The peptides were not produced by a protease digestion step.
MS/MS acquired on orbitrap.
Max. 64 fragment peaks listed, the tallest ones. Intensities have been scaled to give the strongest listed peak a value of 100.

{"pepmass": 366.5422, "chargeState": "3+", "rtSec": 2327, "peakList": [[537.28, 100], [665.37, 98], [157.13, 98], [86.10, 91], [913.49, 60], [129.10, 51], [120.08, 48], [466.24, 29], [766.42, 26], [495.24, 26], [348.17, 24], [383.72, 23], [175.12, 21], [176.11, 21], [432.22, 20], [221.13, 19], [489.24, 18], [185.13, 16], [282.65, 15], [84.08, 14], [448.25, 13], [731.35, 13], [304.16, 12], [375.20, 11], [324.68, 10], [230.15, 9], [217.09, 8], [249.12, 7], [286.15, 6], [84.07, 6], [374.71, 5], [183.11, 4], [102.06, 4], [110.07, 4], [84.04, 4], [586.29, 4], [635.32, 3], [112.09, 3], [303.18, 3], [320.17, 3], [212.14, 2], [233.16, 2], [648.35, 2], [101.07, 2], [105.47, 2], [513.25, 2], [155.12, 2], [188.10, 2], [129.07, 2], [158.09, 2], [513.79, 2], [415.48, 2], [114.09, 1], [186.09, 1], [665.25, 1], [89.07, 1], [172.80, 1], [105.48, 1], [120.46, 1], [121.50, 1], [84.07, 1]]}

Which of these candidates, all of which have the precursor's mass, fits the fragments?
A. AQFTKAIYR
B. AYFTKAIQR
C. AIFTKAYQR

Choice C (AIFTKAYQR). Number of matched b and y ions: 2 for A, 3 for B and 10 for C.

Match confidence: high
Fragment ions: 537.28: y4, 665.37: y5, 157.13: a2, 86.10: immonium L/I, 913.49: y7, 120.08: immonium F, 466.24: y3, 766.42: y6, 383.72: y6++, 175.12: y1, 221.13: internal-FT-CO, 185.13: b2, 84.08: immonium K-NH3, 448.25: y7-H2O++, 375.20: y6-NH3++, 324.68: y5-NH3++, 230.15: internal-TK, 249.12: internal-FT, 286.15: y2-NH3, 374.71: y6-H2O++, 84.04: immonium Q-NH3, 112.09: immonium R-NH3, 303.18: y2, 212.14: internal-TK-H2O, 648.35: y5-NH3, 101.07: immonium Q, 158.09: y1-NH3, 513.79: y8++
Apparently also in the isolation window: EVHFPGGAER, 3+, precursor 366.85. Ions: 304.16: y2, 432.22: y4, 489.24: y5, 513.25: b4, 586.29: y6